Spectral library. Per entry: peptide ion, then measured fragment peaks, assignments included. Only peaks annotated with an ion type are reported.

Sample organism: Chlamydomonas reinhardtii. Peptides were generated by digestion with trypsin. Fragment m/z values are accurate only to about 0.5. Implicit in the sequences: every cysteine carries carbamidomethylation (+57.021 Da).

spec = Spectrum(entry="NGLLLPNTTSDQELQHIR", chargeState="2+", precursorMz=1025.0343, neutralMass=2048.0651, MZ=[398.3, 425.3, 494.4, 666.2, 761.1, 770.2, 826.7, 923.5, 1125.7, 1521.9, 1538.9, 1539.8, 1652.0, 1652.9], intensity=[10, 6, 6, 10, 9, 59, 29, 11, 10, 9, 100, 94, 9, 9], assignment=["b4", "y3", "b5-17", "y5", "y13-18^2", "y13^2", "y14^2", "y7", "y9", "y13-17", "y13", "y13 iso1", "y14", "y14 iso1"])
Assignment confidence: secure

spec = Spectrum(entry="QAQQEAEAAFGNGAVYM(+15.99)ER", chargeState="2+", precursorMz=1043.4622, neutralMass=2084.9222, MZ=[568.3, 614.3, 639.2, 713.4, 768.4, 785.5, 839.4, 841.4, 856.5, 910.5, 927.5, 955.6, 1012.4, 1013.5, 1034.6, 1074.5, 1159.6, 1160.7, 1230.7, 1231.7, 1301.7, 1430.7, 1472.7, 1473.8, 1501.9], intensity=[24, 35, 14, 23, 18, 12, 23, 25, 14, 29, 29, 17, 100, 35, 22, 20, 70, 37, 48, 26, 59, 21, 14, 12, 17], assignment=["b5-17", "y4", "b6-17", "y5", "b7-17", "b7", "b8-17", "y7", "b8", "b9-17", "b9", "y8", "y9", "y9 iso1", "parent-18^2", "b10", "y10", "y10 iso1", "y11", "y11 iso1", "y12", "y13", "b15", "b15 iso1", "y14"])
Assignment confidence: secure